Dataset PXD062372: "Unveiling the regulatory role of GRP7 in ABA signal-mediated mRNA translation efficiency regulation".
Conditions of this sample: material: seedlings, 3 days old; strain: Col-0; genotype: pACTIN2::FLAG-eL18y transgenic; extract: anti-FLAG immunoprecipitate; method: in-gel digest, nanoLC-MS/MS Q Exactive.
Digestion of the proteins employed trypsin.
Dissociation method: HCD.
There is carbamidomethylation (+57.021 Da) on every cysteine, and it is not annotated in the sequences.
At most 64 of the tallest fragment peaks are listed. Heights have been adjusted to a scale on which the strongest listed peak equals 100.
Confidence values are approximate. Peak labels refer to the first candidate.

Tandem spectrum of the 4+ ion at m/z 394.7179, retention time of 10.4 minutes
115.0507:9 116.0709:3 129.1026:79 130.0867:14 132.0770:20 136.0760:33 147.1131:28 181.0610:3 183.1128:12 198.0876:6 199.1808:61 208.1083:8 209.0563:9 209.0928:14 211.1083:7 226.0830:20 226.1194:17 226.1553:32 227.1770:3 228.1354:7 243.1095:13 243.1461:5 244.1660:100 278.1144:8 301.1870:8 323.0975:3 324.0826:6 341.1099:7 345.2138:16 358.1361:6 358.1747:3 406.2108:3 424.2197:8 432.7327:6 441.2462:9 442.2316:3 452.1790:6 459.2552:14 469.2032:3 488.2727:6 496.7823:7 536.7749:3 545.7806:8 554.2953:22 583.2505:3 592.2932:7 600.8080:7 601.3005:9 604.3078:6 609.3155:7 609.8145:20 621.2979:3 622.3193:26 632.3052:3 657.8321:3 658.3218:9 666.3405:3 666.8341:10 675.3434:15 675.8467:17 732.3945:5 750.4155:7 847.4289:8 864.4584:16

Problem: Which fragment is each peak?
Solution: y1-H2O (129.10), y1-NH3 (130.09), imm. Y (136.08), y1 (147.11), a2 (199.18), y2-H2O (226.16), b2 (227.18), internal IN (228.14), internal NQ (243.11), internal KN (243.15), y2 (244.17), internal YN (278.11), y3 (345.21), internal NQD (358.14), internal DKN (358.17), internal NKY (406.21), y7-NH3++ (424.22), y7++ (432.73), y4-H2O (441.25), y4-NH3 (442.23), y4 (459.26), y8++ (496.78), y9-NH3++ (545.78), y9++ (554.30), y5-H2O (604.31), y10-H2O++ (609.32), y10-NH3++ (609.81), y5 (622.32), y11-H2O++ (666.34), y11-NH3++ (666.83), y11++ (675.34), y11++ isotope (675.85), y6 (750.42), y7-NH3 (847.43), y7 (864.46)

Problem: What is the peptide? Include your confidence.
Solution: LINQDKNKYNTPK, near certain

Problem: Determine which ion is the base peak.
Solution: m/z 244.1660 represents y2, namely the last 2 residues (PK), charge 1+.

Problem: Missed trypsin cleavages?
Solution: It contains 2, located after K6 and K8.

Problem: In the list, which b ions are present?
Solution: b2.

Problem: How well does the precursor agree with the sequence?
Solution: Calc. m/z 394.7177, error +0.5 ppm.